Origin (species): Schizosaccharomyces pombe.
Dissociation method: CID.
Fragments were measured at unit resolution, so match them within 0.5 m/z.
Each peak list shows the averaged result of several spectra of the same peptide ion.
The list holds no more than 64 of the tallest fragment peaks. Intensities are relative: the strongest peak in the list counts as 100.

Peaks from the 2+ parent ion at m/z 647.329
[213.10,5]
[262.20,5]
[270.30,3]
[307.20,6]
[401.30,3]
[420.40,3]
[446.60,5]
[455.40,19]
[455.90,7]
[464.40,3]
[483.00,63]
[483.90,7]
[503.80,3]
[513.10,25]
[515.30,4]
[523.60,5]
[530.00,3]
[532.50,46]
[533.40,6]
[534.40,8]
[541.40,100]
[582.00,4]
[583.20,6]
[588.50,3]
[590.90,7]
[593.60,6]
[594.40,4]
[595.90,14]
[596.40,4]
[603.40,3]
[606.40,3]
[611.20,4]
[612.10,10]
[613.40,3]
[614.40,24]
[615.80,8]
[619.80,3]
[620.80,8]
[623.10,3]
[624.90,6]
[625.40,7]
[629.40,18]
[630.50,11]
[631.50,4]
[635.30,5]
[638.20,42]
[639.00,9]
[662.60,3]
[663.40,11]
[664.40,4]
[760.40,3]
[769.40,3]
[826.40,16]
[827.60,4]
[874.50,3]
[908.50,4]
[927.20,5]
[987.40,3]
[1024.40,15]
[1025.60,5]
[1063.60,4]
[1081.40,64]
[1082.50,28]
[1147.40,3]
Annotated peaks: 307.20 is y2 | 420.40 is y3 | 534.40 is y4 | 663.40 is y5 | 826.40 is y6 | 1024.40 is y8 | 513.10 is y8++ | 1081.40 is y9 | 541.40 is y9++ | 213.10 is b2 | 270.30 is b3 | 760.40 is b7 | 874.50 is b8 | 987.40 is b9 | 455.40 is y7-H2O++ | 1063.60 is y9-H2O | 532.50 is y9-H2O++ | 613.40 is b6-H2O | 603.40 is a6 | 638.20 is p-H2O++ | 664.40 is y5 13C | 827.60 is y6 13C | 1025.60 is y8 13C | 1082.50 is y9 13C
Ranking:
1. LVGPTYENLC[Carbamidomethyl]K (0.99)
Mods: carbamidomethylation on C10 | Calculated monoisotopic mass: 1292.6435 Da | Intensity explained: 58% | Bonds covered: 7 of 10 | Protein: TATA-binding protein-associated factor mot1 (mot1, O43065) | Protein positions: 929-939 | Order not fixed by the main ion series: L1-V2, P4-T5, C10-K11